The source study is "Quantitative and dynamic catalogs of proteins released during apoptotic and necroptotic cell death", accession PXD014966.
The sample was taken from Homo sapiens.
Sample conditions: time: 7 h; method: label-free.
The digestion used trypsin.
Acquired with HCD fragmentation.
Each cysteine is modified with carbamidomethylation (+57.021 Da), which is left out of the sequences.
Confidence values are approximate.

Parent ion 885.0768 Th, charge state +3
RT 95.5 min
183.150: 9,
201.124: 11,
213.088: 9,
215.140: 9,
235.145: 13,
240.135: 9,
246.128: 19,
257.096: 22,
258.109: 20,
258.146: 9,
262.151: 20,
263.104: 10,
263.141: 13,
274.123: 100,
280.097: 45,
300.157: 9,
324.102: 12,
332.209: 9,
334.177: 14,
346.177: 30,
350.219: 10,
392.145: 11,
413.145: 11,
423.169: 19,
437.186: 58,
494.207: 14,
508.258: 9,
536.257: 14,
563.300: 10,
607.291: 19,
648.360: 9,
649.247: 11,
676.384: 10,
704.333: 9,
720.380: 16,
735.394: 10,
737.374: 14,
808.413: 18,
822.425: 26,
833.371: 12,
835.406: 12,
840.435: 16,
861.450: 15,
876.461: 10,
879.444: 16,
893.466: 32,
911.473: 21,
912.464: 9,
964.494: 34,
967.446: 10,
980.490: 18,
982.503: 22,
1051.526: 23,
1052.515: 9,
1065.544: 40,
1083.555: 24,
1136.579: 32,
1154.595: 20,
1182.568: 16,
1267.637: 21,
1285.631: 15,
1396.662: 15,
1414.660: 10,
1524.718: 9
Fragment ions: {"563.300": "y5", "737.374": "y7 +SS", "1414.660": "y14", "274.123": "b2 +LC", "437.186": "b3 +Y", "536.257": "b4 +V", "607.291": "b5 +A", "720.380": "b6 +L", "835.406": "b7 +D", "1524.718": "y15-18", "246.128": "a2", "508.258": "a4", "300.157": "internal ALD", "334.177": "internal YVA", "392.145": "internal DFE", "423.169": "internal CYV", "494.207": "internal CYVA"}
Putative peptide: LCYVALDFEQEM[Oxidation]ATAASSSSLEKS
ID confidence: 85%
Modified residues: oxidation on M12 | Monoisotopic mass: 2652.1935 Da | Mass error: +5.7 ppm | Measured neutral mass: 2652.209 Da | Specificity: one end was not made by the enzyme | Stretches of unproven order: L1-C2, F8-Q10, E11-S17, S20-S24